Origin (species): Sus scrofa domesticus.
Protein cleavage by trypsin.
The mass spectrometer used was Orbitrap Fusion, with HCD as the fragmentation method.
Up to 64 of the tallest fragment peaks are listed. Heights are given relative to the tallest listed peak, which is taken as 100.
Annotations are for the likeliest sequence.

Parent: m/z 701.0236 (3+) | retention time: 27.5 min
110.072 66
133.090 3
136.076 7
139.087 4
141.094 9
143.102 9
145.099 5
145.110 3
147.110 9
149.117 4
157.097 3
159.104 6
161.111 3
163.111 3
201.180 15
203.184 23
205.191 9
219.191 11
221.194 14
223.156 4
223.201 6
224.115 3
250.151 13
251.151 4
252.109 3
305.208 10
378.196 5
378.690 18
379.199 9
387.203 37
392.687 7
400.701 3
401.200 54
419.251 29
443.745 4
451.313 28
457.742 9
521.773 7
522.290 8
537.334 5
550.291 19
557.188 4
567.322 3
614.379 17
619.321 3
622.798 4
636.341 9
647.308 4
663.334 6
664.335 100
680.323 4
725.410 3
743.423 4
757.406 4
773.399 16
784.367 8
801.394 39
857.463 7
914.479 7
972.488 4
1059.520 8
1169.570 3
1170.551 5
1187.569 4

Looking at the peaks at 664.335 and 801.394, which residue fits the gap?
Observed difference: 137.059. Matching residue: histidine (H). Residue mass: 137.059.

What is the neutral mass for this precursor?
The calculation (m/z − 1.00728) × 3 returns 2100.049 Da.

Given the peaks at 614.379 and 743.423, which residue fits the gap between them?
Spacing 129.044 -> glutamate (E), residue mass 129.043.

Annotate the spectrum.
y1 +K(itraq8)	451.313
y2 +Y	614.379
y3 +E	743.423
y4 +N	857.463
y5 +D	972.488
y6 +S	1059.520
y7 +Q	1187.569
b1 +(itraq8)-N	419.251
b2 +M	550.291
b3 +N	664.335
b4 +H	801.394
b4 2+	401.200
b5 +I	914.479
b5 2+	457.742
b6 2+ +Q	521.773
b8 2+ +SD	622.798
y3-H2O	725.410
y7-H2O	1169.570
y7-NH3	1170.551
b3-NH3	647.308
b4-NH3	784.367
b4-NH3 2+	392.687
a3	636.341
a4	773.399
int HI-CO	223.156
int NH-CO	224.115
int HI	251.151
int NH	252.109
H immonium	110.072
Y immonium	136.076

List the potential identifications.
(itraq8)-NMNHIQSDNEYK(itraq8)
Assignment confidence: confident, 99%
Also possible: n/a

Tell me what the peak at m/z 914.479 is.
That's b5 at m/z 914.479, in other words the first 5 residues (NMNHI), charge 1+.

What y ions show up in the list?
y1, y2, y3, y4, y5, y6 and y7.